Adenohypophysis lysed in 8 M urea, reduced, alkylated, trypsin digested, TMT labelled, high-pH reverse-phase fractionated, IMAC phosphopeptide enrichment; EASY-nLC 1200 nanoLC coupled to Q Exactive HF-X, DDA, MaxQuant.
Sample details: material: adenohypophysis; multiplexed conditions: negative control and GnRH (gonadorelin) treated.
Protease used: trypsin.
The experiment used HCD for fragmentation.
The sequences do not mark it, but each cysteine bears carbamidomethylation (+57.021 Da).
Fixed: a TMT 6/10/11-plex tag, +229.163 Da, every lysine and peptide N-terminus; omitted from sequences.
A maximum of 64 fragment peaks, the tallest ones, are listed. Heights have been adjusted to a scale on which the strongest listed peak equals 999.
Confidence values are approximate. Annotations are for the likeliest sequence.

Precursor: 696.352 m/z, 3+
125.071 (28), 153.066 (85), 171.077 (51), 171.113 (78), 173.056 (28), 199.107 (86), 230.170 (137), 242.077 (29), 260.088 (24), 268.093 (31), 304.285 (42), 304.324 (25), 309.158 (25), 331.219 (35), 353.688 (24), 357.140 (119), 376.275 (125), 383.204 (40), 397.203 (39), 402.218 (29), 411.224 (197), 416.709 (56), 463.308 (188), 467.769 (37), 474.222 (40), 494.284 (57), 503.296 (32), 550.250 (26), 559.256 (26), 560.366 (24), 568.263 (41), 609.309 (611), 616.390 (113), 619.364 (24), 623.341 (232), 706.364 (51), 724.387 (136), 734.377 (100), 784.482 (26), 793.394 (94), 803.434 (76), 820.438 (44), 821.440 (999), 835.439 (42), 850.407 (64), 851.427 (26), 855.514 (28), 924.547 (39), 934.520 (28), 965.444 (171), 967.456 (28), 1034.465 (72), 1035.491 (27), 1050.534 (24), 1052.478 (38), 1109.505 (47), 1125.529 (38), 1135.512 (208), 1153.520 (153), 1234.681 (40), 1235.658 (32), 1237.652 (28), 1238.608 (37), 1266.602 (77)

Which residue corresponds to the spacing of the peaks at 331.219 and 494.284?
Here the gap is 163.065, a match for tyrosine (Y) with its residue mass of 163.063.

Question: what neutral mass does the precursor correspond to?
2086.034 Da. Working: subtract the proton mass 1.00728 from the m/z, then multiply by 3.

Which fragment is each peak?
376.275 → y(1)
463.308 → y(2)
623.341 → y(3)
724.387 → y(4)
821.440 → y(5)
411.224 → y(5)^2+
934.520 → y(6)
467.769 → y(6)^2+
331.219 → b(1)
494.284 → b(2)
609.309 → b(3)
706.364 → b(4)
793.394 → b(5)
850.407 → b(6)
965.444 → b(7)
1052.478 → b(8)
1153.520 → b(9)
1266.602 → b(10)
353.688 → y(4)-18^2+
803.434 → y(5)-18
402.218 → y(5)-18^2+
1034.465 → b(8)-18
1135.512 → b(9)-18
1125.529 → a(9)
1238.608 → a(10)
171.113 → int(PT-28)
173.056 → int(GD)
199.107 → int(PT)
242.077 → int(SGD-18)
260.088 → int(SGD)
357.140 → int(DPSG)
230.170 → cleaved tag

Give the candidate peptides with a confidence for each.
* TYDPSGDSTLPTCSK - confident, 99%

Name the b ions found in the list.
b1, b2, b3, b4, b5, b6, b7, b8, b9 and b10.

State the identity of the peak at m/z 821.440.
m/z 821.440 is identified as y(5), representing the last 5 residues (PTCSK), charge 1+.

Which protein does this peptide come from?
Nucleolar protein 58 (Nop58, Q9QZ86), residues 427 to 441.

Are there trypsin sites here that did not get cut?
Missed sites: 0.